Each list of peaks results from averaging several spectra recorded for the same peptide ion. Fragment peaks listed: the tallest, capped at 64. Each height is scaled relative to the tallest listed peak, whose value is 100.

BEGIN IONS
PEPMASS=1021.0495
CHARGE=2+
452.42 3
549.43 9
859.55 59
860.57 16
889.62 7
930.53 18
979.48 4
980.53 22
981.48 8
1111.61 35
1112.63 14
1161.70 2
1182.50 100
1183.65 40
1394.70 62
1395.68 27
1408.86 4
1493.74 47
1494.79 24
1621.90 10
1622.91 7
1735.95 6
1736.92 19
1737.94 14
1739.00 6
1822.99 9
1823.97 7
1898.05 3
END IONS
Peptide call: [iTRAQ8plex]-DTLSC[Carbamidomethyl]VMAPDVPK[iTRAQ8plex] [very high]
PTMs: an iTRAQ 8-plex tag on the N-terminus, carbamidomethylation on C5 and an iTRAQ 8-plex tag on K13
Monoisotopic mass: 2040.0845 Da
Bond coverage: 6 of 12
Protein's organism: Arabidopsis thaliana
Residues the ladder does not order: T2-V6, P9-D10, P12-K13
Identified fragments: b_8 1182.50, b_10 1394.70, y_5 859.55, b_11 1493.74, b_8 13C 1183.65, b_7 1111.61, b_10 13C 1395.68, b_11 13C 1494.79, b_6 980.53, y_6 930.53, y_5 13C 860.57, b_7 13C 1112.63, y_12 1621.90, b_6 13C 981.48, y_12 13C 1622.91

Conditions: Species sampled: Arabidopsis thaliana. Fragmentation used: CID. Fragment masses are of low resolution, good to about 0.5 m/z.